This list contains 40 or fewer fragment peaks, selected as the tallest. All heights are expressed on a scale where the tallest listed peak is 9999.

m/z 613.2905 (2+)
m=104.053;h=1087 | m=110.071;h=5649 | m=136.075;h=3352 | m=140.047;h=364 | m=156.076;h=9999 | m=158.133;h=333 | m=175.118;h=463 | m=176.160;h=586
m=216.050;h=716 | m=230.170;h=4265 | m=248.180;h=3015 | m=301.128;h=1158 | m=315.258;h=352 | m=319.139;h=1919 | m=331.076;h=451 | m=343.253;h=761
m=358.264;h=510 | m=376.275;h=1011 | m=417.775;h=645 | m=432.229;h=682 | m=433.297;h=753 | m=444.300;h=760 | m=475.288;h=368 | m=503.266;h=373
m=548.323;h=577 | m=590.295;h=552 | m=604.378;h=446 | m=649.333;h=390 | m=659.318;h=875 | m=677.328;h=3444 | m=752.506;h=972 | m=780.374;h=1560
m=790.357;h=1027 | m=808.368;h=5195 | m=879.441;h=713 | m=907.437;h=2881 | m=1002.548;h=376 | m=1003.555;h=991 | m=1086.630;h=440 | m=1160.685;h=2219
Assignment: [TMT6plex]-SDASSMVYH (almost certain)
Modifications: a TMT 6/10/11-plex tag on the N-terminus | Calculated monoisotopic mass: 1224.5648 Da | Intensity explained: 73% | Species: Nematostella vectensis | Termini: one end was not made by the enzyme | Order not fixed by the main ion series: S1-D2
Fragment annotation:
  104.053 imm M
  110.071 imm H
  136.075 imm Y
  156.076 y1
  230.170 whole tag
  301.128 y2-H2O
  319.139 y2
  432.229 b2
  503.266 b3
  590.295 b4
  649.333 a5
  659.318 b5-H2O
  677.328 b5
  780.374 a6
  790.357 b6-H2O
  808.368 b6
  879.441 a7
  907.437 b7

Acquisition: Sample source (organism): Nematostella vectensis. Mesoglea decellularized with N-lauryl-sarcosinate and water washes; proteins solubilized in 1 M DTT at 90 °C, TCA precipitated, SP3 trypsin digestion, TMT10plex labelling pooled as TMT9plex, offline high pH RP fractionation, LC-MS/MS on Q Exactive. Sample conditions: material: decellularized mesoglea (extracellular matrix). The digest was prepared with trypsin. Instrument = Q Exactive.